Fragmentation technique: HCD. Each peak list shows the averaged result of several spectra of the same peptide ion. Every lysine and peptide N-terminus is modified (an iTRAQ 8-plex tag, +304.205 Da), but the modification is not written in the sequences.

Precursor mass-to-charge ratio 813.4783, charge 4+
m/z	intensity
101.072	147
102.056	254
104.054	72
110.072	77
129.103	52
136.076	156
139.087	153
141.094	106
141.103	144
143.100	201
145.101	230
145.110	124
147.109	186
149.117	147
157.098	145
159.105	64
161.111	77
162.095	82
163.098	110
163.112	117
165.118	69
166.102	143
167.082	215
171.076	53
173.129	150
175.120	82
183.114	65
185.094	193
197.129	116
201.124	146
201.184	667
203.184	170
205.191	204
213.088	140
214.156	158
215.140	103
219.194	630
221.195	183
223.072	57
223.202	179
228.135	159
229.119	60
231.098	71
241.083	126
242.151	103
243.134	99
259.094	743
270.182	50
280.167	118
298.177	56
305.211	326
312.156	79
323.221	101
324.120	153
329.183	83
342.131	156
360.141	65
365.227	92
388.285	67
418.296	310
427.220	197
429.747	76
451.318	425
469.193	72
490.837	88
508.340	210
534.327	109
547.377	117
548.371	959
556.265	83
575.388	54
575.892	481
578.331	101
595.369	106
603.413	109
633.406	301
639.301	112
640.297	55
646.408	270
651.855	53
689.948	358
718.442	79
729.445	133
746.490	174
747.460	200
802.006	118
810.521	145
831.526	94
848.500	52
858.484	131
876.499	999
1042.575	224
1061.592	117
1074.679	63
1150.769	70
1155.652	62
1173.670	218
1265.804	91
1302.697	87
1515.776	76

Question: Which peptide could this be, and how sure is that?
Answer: IDITEPSIEETVQIIN(deam)GLKPK
ID confidence: 99%

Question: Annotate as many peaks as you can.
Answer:
y1: 451.318
y2: 548.371
y3(2+): 490.837
y4(2+): 547.377
y5: 1150.769
y5(2+): 575.892
y6: 1265.804
y6(2+): 633.406
y7(2+): 689.948
y8(2+): 746.490
y9(2+): 810.521
b1: 418.296
b3: 646.408
b4: 747.460
b5: 876.499
b8: 1173.670
y9-NH3(2+): 802.006
b4-H2O: 729.445
b5-H2O: 858.484
b7-H2O: 1042.575
b8-H2O: 1155.652
a5: 848.500
internal PSI-H2O: 280.167
internal PSI: 298.177
internal TVQ: 329.183
internal EET-H2O: 342.131
internal EET: 360.141
internal EPSI: 427.220
internal PSIEE: 556.265
internal GLK: 603.413
internal N(deam)GLK: 718.442
imm(Q): 101.072
imm(E): 102.056
tag ion: 305.211

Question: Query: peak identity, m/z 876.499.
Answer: m/z 876.499 represents b5, namely the first 5 residues (IDITE), charge 1+.

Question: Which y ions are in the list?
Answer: y1, y2, y3, y4, y5, y6, y7, y8 and y9.

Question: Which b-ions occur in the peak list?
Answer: b1, b3, b4, b5 and b8.

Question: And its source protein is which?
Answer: ATP-dependent Clp protease ATP-binding subunit ClpA (clpA, P0ABH9), residues 344 to 364.